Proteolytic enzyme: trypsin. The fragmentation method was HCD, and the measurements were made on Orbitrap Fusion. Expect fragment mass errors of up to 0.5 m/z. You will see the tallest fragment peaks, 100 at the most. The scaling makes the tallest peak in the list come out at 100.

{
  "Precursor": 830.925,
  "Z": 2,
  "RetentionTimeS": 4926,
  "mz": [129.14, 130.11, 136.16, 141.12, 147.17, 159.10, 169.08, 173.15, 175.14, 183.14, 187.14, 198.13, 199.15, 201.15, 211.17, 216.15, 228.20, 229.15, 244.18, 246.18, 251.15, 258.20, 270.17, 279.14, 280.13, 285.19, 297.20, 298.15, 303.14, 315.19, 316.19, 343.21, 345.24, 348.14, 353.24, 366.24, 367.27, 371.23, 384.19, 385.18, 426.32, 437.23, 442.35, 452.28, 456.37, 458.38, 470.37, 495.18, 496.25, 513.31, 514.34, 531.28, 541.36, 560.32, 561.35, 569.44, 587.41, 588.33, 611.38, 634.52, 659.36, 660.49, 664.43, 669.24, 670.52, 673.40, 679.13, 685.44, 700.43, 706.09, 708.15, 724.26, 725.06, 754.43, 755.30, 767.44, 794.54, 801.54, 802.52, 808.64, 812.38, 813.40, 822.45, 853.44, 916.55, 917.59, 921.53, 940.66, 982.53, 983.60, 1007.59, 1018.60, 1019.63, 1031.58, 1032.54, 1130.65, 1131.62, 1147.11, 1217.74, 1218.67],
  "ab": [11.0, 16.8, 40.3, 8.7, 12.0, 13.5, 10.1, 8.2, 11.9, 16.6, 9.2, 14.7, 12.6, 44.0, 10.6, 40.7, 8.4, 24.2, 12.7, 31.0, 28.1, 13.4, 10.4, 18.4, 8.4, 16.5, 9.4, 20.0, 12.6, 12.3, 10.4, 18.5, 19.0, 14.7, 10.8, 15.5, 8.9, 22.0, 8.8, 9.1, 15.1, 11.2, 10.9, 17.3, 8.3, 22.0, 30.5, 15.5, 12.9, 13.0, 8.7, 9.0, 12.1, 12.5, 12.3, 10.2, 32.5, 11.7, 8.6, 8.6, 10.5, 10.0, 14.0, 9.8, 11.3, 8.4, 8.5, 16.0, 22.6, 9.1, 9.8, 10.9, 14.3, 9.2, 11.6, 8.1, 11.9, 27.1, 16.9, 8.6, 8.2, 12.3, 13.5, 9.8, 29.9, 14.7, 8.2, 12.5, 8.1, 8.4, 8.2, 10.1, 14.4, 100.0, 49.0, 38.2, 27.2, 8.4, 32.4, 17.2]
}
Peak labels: 201.15 a2; 211.17 b2-H2O; 228.20 y2-H2O; 229.15 b2; 246.18 y2; 298.15 b3-H2O; 316.19 b3; 345.24 y3; 426.32 b4-H2O; 458.38 y4; 513.31 b5-H2O; 531.28 b5; 587.41 y5; 588.33 y5 isotope; 673.40 y12++; 700.43 y6; 801.54 y7; 802.52 y7 isotope; 916.55 y8; 917.59 y8 isotope; 1031.58 y9; 1032.54 y9 isotope; 1130.65 y10; 1131.62 y10 isotope; 1217.74 y11; 1218.67 y11 isotope
Potential peptides:
- EVSQSVDDTIELVRA - 0.99
Elemental formula: C69H117N19O28 | Theoretical neutral mass: 1659.8315 Da | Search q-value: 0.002 | Measured neutral mass: 1659.835 Da | Cleavage: one end was not made by the enzyme